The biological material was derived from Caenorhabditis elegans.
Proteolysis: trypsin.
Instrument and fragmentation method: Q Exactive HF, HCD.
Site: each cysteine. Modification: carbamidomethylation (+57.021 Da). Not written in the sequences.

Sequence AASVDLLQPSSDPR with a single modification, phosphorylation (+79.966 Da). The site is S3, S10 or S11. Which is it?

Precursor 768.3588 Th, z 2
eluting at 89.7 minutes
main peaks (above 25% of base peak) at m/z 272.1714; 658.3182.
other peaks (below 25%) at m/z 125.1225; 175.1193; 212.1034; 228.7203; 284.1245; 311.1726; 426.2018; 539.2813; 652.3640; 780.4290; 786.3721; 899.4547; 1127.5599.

The signal assigned to y6 at 658.3182, y7 at 786.3721 and y8 at 899.4547 is compatible with S3 and not with S10. Putting the modification on S3 matches y6 at 658.3182, y7 at 786.3721 and y8 at 899.4547; putting it on S11 does not. Result: site S3, AAS[+79.9663]VDLLQPSSDPR.

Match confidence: 99%
Peaks accounted for:
| m/z | ion |
|---|---|
| 175.12 | y1 |
| 272.17 | y2 |
| 658.32 | y6 |
| 786.37 | y7 |
| 899.45 | y8 |
| 1127.56 | y10 |
| 212.10 | b3-H3PO4 |
| 311.17 | b4-H3PO4 |
| 426.20 | b5-H3PO4 |
| 539.28 | b6-H3PO4 |
| 652.36 | b7-H3PO4 |
| 780.43 | b8-H3PO4 |